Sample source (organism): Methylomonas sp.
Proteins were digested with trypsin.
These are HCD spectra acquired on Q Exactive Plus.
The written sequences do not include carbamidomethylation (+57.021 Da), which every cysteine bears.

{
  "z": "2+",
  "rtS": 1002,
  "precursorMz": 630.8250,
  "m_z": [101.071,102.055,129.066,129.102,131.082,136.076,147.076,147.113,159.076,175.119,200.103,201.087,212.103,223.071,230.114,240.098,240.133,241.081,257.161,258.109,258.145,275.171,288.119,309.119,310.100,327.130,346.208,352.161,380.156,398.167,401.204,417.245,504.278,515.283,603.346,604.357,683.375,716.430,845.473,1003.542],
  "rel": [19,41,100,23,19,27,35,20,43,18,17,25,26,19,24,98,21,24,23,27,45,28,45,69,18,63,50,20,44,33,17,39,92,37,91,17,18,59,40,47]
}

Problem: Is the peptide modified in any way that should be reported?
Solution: No modifications to list.

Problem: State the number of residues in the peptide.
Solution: Number of residues: 12.

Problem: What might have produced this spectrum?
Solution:
- EQSAEIVSAAQK, 0.99

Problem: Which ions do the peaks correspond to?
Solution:
101.071 → immonium Q
102.055 → a1
129.102 → y1-H2O
131.082 → SA-CO internal
147.113 → y1
159.076 → SA internal
200.103 → AQ internal
201.087 → AE internal
230.114 → a2
240.098 → b2-H2O
241.081 → b2-NH3
257.161 → y2-H2O
258.109 → b2
258.145 → y2-NH3
275.171 → y2
288.119 → SAE internal
327.130 → b3-H2O
346.208 → y3
398.167 → b4-H2O
401.204 → SAEI internal
417.245 → y4
504.278 → y5
603.346 → y6
716.430 → y7
845.473 → y8
1003.542 → y10

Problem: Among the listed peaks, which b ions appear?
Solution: b2.